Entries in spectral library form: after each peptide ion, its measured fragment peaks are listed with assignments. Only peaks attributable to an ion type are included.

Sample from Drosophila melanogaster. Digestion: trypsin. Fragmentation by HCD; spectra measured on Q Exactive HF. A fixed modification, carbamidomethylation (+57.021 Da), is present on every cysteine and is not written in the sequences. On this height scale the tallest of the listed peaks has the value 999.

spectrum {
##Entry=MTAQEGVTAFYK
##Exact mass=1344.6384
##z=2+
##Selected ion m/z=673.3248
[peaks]
    {101.071, 276} <imm(Q)>
    {104.053, 325} <imm(M)>
    {120.081, 115} <imm(F)>
    {129.102, 541} <y1-H2O>
    {130.086, 495} <y1-NH3>
    {136.076, 139} <imm(Y)>
    {147.113, 611} <y1>
    {205.100, 763} <a2>
    {215.085, 760} <b2-H2O>
    {233.096, 563} <b2>
    {286.121, 384} <b3-H2O>
    {310.173, 454} <y2>
    {329.181, 101} <int. GVTA>
    {432.188, 72} <b4>
    {440.215, 68} <y3-NH3>
    {457.243, 432} <y3>
    {528.281, 265} <y4>
    {629.331, 514} <y5>
    {728.395, 85} <y6>
    {785.418, 999} <y7>
    {914.457, 697} <y8>
    {1025.492, 314} <y9-NH3>
    {1042.520, 249} <y9>
    {1113.557, 376} <y10>
    {1214.604, 83} <y11>
}
Estimated probability: 99%